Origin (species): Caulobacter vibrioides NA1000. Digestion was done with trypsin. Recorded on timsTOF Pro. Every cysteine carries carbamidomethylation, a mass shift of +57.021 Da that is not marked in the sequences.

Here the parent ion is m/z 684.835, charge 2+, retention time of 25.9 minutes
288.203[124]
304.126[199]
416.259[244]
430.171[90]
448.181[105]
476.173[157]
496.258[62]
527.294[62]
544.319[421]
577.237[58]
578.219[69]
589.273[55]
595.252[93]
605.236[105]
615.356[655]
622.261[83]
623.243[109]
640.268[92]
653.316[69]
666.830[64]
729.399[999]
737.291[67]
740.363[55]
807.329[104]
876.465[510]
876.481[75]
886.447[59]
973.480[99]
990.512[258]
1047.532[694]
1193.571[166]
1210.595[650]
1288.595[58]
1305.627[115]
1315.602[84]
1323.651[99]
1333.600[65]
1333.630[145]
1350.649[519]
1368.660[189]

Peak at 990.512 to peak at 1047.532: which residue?
The residue mass of glycine (G) is 57.021, which matches the gap of 57.020.

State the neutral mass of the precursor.
Evaluating 2 × (m/z − 1.00728) gives 1367.655 Da.

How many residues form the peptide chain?
Its length is 12 residues.

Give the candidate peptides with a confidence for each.
GTYGNFNAQQLR
Probability: 99%

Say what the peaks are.
- y2, 288.203
- b3-H2O, 304.126
- y3, 416.259
- b5-NH3, 476.173
- y4-NH3, 527.294
- y4, 544.319
- y5, 615.356
- b6-H2O, 622.261
- b6-NH3, 623.243
- b6, 640.268
- y6, 729.399
- b7-NH3, 737.291
- y7, 876.465
- y8-NH3, 973.480
- y8, 990.512
- y9, 1047.532
- y10-NH3, 1193.571
- y10, 1210.595
- precursor, 1368.660

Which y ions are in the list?
y2, y3, y4, y5, y6, y7, y8, y9 and y10.

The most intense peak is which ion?
At m/z 729.399 the ion is y6, which denotes the last 6 residues (NAQQLR), charge 1+.

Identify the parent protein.
TonB-dependent receptor (CCNA_01042, A0A0H3C705), residues 172 to 183.

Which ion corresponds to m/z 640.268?
m/z 640.268 is assigned as b6, that is, the first 6 residues (GTYGNF), charge 1+.